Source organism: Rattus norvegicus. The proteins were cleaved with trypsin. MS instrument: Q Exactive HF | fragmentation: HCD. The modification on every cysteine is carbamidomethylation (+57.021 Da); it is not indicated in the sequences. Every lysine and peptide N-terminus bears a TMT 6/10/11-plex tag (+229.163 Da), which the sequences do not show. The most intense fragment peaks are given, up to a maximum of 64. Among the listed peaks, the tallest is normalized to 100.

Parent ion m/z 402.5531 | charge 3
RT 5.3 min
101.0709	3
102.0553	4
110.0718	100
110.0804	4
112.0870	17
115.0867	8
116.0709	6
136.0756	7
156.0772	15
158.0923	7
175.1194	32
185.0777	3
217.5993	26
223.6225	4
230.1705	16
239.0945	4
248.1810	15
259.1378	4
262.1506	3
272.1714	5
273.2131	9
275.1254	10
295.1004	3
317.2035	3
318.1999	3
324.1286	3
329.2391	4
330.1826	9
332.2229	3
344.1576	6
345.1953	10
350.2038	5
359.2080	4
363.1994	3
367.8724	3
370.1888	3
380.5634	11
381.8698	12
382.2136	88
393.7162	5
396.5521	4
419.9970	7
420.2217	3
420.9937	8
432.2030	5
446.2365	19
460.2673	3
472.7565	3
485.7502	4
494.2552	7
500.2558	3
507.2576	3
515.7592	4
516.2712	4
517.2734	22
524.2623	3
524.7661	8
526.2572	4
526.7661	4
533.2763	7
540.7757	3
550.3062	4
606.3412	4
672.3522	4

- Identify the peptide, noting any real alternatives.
  SSERPGTSR (99%)

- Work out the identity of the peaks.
  175.1194 is y1+; 262.1506 is y2+; 363.1994 is y3+; 420.2217 is y4+; 517.2734 is y5+; 259.1378 is y5++; 317.2035 is b1+; 533.2763 is b3+; 345.1953 is b4++; 393.7162 is b5++; 472.7565 is b7++; 516.2712 is b8++; 158.0923 is y1-NH3+; 500.2558 is y5-NH3+; 672.3522 is b4-NH3+; 507.2576 is b8-H2O++; 396.5521 is prec-H2O+++; 102.0553 is immonium E; 112.0870 is immonium R-NH3; 230.1705 is intact tag

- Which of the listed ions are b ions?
  b1, b3, b4, b5, b7 and b8.

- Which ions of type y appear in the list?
  y1, y2, y3, y4 and y5.

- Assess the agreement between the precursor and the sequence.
  m/z calculated: 402.5527. Resulting error: +1.0 ppm.